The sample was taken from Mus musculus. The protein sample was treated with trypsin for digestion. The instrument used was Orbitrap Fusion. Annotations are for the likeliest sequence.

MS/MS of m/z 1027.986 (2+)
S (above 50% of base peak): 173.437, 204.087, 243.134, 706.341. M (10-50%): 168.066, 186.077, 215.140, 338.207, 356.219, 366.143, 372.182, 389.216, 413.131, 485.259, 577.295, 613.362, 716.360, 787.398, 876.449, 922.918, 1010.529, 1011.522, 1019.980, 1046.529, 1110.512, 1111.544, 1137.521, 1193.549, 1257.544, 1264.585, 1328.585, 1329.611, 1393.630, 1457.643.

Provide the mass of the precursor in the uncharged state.
Taking the proton mass 1.00728 off the m/z and then multiplying by 2 gives 2053.957 Da.

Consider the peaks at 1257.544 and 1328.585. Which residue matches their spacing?
The difference is 71.041, which corresponds to alanine (A), residue mass 71.037.

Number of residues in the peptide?
Peptide length = 19 residues.

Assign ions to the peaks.
389.216 y4, 577.295 y6 +ST, 706.341 y7 +E, 876.449 y9 +AV, 1110.512 y11 +SM(+15.99), 1257.544 y12 +M(+15.99), 1328.585 y13 +A, 1457.643 y14 +E, 243.134 b2 +EL, 356.219 b3 +L, 485.259 b4 +E, 372.182 y4-NH3, 787.398 y8-H2O, 1193.549 y12-CH4SO, 1264.585 y13-CH4SO, 1393.630 y14-CH4SO, 338.207 b3-H2O, 215.140 a2, 1329.611 y13 M+1

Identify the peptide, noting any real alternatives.
ELLELEAM(+15.99)SM(+15.99)AVESTGNAK (confidence 99%)

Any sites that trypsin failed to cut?
Zero.